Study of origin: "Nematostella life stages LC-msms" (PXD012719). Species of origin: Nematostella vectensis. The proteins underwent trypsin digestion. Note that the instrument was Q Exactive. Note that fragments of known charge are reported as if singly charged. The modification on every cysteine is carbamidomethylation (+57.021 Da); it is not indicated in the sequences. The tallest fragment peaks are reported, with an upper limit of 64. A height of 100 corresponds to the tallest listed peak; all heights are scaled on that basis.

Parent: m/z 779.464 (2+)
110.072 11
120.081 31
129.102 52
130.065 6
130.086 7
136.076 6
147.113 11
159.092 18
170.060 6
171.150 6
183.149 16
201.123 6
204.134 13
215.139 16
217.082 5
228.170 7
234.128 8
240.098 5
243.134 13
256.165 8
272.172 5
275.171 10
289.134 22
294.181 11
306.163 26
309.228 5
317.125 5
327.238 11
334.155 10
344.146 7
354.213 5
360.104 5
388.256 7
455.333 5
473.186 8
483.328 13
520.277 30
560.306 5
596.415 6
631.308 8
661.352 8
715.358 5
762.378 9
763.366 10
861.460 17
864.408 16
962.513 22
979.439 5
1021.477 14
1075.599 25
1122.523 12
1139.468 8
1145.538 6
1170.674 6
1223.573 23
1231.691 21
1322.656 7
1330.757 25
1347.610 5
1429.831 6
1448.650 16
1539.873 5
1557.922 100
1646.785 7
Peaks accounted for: y1 +K = 147.113; y2 +G = 204.134; y3 +A = 275.171; y4 +L = 388.256; y6 +GD = 560.306; y7 +T = 661.352; y9 +SL = 861.460; y10 +T = 962.513; y11 +L = 1075.599; y13 +GV = 1231.691; y14 +V = 1330.757; y15 +V = 1429.831; b2 +KV = 228.170; b3 +V = 327.238; b5 +GV = 483.328; b6 +L = 596.415; b12 = 1170.674; y1-H2O = 129.102; y1-NH3 = 130.086; b3-H2O = 309.228; a5 = 455.333; precursor = 1557.922; VVG internal = 256.165
First choice: KVVGVLTSLTGDLAGK, very strong, 99%
Mods: none
Calculated monoisotopic mass: 1556.9138 Da
Intensity explained: 47%
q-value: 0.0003
Protein match: Two-domain arginine kinase (I0FXI7)
Neutral mass: 1556.913 Da
Order not fixed by the main ion series: G4-V5, S8-L9, G11-D12